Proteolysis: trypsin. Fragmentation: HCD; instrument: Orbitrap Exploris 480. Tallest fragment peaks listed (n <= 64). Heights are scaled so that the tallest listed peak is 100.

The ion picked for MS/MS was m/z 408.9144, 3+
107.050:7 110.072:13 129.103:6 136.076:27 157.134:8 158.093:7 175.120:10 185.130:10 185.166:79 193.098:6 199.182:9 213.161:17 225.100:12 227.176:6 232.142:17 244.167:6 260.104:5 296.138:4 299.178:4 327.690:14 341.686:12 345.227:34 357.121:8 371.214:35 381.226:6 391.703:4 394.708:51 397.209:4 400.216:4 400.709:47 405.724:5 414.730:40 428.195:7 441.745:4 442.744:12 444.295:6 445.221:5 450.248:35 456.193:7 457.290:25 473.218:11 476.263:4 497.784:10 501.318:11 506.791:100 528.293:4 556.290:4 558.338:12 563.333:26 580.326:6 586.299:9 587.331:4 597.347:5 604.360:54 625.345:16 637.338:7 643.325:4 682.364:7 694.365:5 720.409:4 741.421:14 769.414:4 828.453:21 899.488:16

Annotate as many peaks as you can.
244.167	y2 +PK
457.290	y4 +GR
604.360	y5 +F
741.421	y6 +H
371.214	y6 2+
828.453	y7 +S
414.730	y7 2+
899.488	y8 +A
450.248	y8 2+
506.791	y9 2+ +L
563.333	y10 2+ +I
213.161	b2 +VI
129.103	y1-H2O
587.331	y5-NH3
405.724	y7-H2O 2+
497.784	y9-H2O 2+
185.166	a2
157.134	int(LA-CO)
185.130	int(LA)
199.182	int(IL-CO)
225.100	int(SH)
227.176	int(IL)
296.138	int(ASH)
110.072	imm. H

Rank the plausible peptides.
VILASHFGRPK - high